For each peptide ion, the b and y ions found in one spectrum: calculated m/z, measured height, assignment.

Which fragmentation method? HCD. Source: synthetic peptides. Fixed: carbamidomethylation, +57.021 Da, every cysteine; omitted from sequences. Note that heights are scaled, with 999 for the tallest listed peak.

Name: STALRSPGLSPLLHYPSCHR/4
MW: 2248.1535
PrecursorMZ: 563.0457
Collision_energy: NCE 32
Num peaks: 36
175.12 103 y1
189.09 231 b2
260.12 11 b3
312.18 25 y2
328.65 81 y5++
410.18 41 y6++
427.22 95 y10+++
442.25 27 b9++
456.23 45 y11+++
472.21 13 y3
478.71 190 y7++
485.77 24 b10++
529.31 31 b5
535.25 107 y8++
545.28 10 y14+++
559.24 37 y4
591.80 56 y9++
616.34 47 b6
626.32 36 y16+++
640.32 328 y10++
656.29 999 y5
664.02 145 y17+++
683.84 163 y11++
687.70 631 y18+++
721.38 67 y19+++
740.38 40 y12++
768.89 33 y13++
770.42 172 b8
817.42 13 y14++
819.36 394 y6
860.93 21 y15++
883.50 120 b9
956.42 212 y7
970.53 42 b10
1069.50 45 y8
1182.58 12 y9

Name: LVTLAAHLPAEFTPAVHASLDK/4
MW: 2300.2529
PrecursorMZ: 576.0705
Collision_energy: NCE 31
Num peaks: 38
147.11 239 y1
213.16 673 b2
262.14 66 y2
314.21 91 b3
335.68 73 y6++
353.72 18 b7++
375.22 31 y3
385.21 59 y7++
420.73 29 y8++
462.26 146 y4
469.26 999 y9++
494.92 154 y14+++
519.78 190 y10++
533.29 195 y5
578.31 50 y16+++
601.98 28 y17+++
625.66 123 y18+++
657.84 56 y12++
663.36 65 y19+++
670.35 266 y6
693.36 75 y13++
697.04 332 y20+++
706.42 79 b7
730.06 31 y21+++
731.41 40 b14++
741.88 292 y14++
769.42 125 y7
798.43 68 y15++
819.51 39 b8
840.46 91 y8
866.95 44 y16++
902.47 29 y17++
937.51 765 y9
937.99 50 y18++
1038.56 105 y10
1185.63 59 y11
1314.67 27 y12
1482.76 34 y14

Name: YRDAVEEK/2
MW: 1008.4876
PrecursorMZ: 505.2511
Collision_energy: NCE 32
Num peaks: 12
147.11 419 y1
276.16 385 y2
320.17 22 b2
367.68 18 b6++
405.20 59 y3
435.20 72 b3
506.24 132 b4
575.30 22 y5
605.30 342 b5
690.33 93 y6
734.35 999 b6
863.39 514 b7

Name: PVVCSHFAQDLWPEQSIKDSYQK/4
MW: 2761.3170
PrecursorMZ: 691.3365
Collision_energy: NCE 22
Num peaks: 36
147.11 121 y1
197.13 414 b2
275.17 33 y2
296.20 77 b3
340.66 138 b6++
414.20 216 b7++
441.56 45 y11+++
449.72 203 b8++
503.58 48 y12+++
513.74 146 b9++
525.27 95 y4
541.28 32 y13+++
543.26 25 b5
548.79 119 y9++
571.26 509 b10++
627.80 221 b11++
640.29 80 y5
661.83 867 y11++
680.32 194 b6
720.84 165 b12++
740.70 43 y18+++
746.69 55 b19+++
754.87 356 y12++
768.39 68 y6
769.71 112 y19+++
811.41 133 y13++
823.05 200 y20+++
856.07 999 y21+++
868.93 146 y14++
889.10 226 y22+++
898.42 67 b8
932.96 120 y15++
968.48 169 y16++
1042.01 59 y17++
1254.59 75 b11
1322.66 93 y11

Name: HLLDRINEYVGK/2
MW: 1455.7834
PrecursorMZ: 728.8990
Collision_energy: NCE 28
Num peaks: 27
147.11 228 y1
204.13 990 y2
251.15 687 b2
303.20 388 y3
364.23 27 b3
431.75 22 b7++
466.27 277 y4
479.26 236 b4
496.27 387 b8++
577.80 999 b9++
595.31 30 y5
627.34 706 b10++
635.36 58 b5
655.85 284 b11++
660.37 123 y11++
709.35 72 y6
748.45 69 b6
822.44 30 y7
862.49 94 b7
978.54 198 y8
991.53 402 b8
1093.56 119 y9
1154.60 353 b9
1206.65 539 y10
1253.66 527 b10
1310.69 100 b11
1319.73 151 y11

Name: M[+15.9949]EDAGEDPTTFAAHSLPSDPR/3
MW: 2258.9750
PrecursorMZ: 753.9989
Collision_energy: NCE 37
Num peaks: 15
175.12 134 y1
272.17 999 y2
277.09 72 b2
392.11 80 b3
463.15 16 b4
490.25 8 y9++
571.28 47 y5
684.37 12 y6
764.24 7 b7
771.40 47 y7
908.46 44 y8
979.50 22 y9
1050.53 22 y10
1197.60 14 y11
1298.65 14 y12

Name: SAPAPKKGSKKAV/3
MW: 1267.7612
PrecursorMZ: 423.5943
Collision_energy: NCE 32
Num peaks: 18
118.09 32 y1
159.08 277 b2
189.12 55 y2
295.19 11 y6++
317.22 61 y3
359.23 26 y7++
423.28 76 y8++
445.31 11 y4
471.81 999 y9++
507.33 348 y10++
532.35 15 y5
555.85 575 y11++
589.37 102 y6
591.37 12 y12++
717.46 155 y7
845.56 31 y8
942.61 133 y9
1013.65 23 y10

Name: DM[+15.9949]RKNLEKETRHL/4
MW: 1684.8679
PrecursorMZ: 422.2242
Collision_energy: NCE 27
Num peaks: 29
132.10 263 y1
263.66 999 y4++
269.16 72 y2
274.14 59 b4++
328.18 96 y5++
331.16 127 b5++
342.53 41 y8+++
380.54 64 y9+++
387.53 124 b9+++
387.70 67 b6++
392.23 195 y6++
423.24 25 y10+++
425.26 53 y3
452.22 154 b7++
456.75 232 y7++
473.25 110 b11+++
475.28 168 y11+++
513.29 324 y8++
516.27 151 b8++
518.93 815 b12+++
524.29 65 y12+++
526.31 224 y4
547.27 57 b4
570.31 205 y9++
580.79 295 b9++
655.35 113 y5
709.36 87 b11++
783.45 20 y6
903.44 19 b7

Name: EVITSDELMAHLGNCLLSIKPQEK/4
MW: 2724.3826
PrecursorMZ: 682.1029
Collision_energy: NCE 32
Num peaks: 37
147.11 136 y1
229.12 762 b2
276.16 47 y2
342.20 74 b3
415.24 173 y7++
443.25 27 b4
471.78 131 y8++
501.27 999 y4
528.33 32 y9++
569.98 41 y15+++
608.34 39 y10++
613.66 48 y16+++
629.36 374 y5
693.87 232 y12++
694.37 230 y18+++
732.71 190 y19+++
742.45 201 y6
750.42 206 y13++
761.72 655 y20+++
774.73 27 b21+++
795.40 740 y21+++
817.42 24 b22+++
818.95 396 y14++
829.48 715 y7
833.10 94 y22+++
854.46 365 y15++
919.98 385 y16++
942.56 523 y8
976.53 179 y17++
1041.05 95 y18++
1055.65 69 y9
1098.56 124 y19++
1142.08 229 y20++
1192.60 119 y21++
1215.68 30 y10
1386.74 88 y12
1499.83 45 y13

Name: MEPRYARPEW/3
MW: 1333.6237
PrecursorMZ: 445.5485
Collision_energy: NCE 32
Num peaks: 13
205.10 40 y1
261.09 33 b2
431.19 24 y3
452.73 7 b7++
489.25 17 y7++
501.25 7 b8++
514.24 28 b4
537.78 999 y8++
565.77 11 b9++
587.29 16 y4
602.30 178 y9++
658.33 28 y5
821.39 64 y6

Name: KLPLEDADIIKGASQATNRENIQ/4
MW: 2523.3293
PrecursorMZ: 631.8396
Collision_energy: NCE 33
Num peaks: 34
147.08 999 y1
242.19 262 b2
260.16 103 y2
339.24 8 b3
348.70 6 b6++
384.22 8 b7++
441.73 16 b8++
452.32 23 b4
498.27 15 b9++
581.37 22 b5
647.37 22 b12++
659.35 25 y5
674.70 16 b19+++
682.89 45 b13++
696.39 55 b6
708.86 12 y13++
717.72 59 b20+++
726.41 67 b14++
729.37 12 y20+++
755.73 489 b21+++
761.72 10 y21+++
765.41 14 y14++
767.43 15 b7
773.39 119 y6
790.44 44 b15++
793.43 63 b22+++
799.42 24 y22+++
825.96 24 b16++
874.44 87 y7
882.46 108 b8
945.47 43 y8
995.54 101 b9
1108.62 91 b10
1133.10 61 b21++

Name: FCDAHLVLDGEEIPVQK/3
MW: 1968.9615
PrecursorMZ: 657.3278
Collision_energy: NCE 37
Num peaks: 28
147.11 73 y1
236.15 51 y4++
275.17 241 y2
308.11 51 b2
316.12 198 b5++
357.21 9 y6++
372.66 112 b6++
374.24 72 y3
422.19 26 b7++
423.13 46 b3
471.29 999 y4
494.17 40 b4
564.76 10 b10++
584.38 117 y5
631.23 362 b5
713.42 55 y6
744.31 282 b6
774.43 7 y14++
842.46 32 y7
843.38 179 b7
956.47 39 b8
1014.51 46 y9
1071.49 33 b9
1127.59 30 y10
1128.51 39 b10
1226.66 13 y11
1257.56 27 b11
1386.60 27 b12

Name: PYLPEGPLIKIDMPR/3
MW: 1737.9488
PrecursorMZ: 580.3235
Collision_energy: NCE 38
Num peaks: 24
175.12 239 y1
261.12 999 b2
272.17 163 y2
374.21 85 b3
380.21 37 y6++
403.21 704 y3
436.75 42 y7++
471.26 25 b4
493.30 23 y8++
518.24 250 y4
541.82 149 y9++
570.33 382 y10++
631.32 475 y5
634.86 123 y11++
657.32 92 b6
683.38 569 y12++
739.92 93 y13++
759.42 763 y6
872.50 344 y7
985.59 93 y8
1082.64 131 y9
1139.66 302 y10
1268.70 147 y11
1365.76 82 y12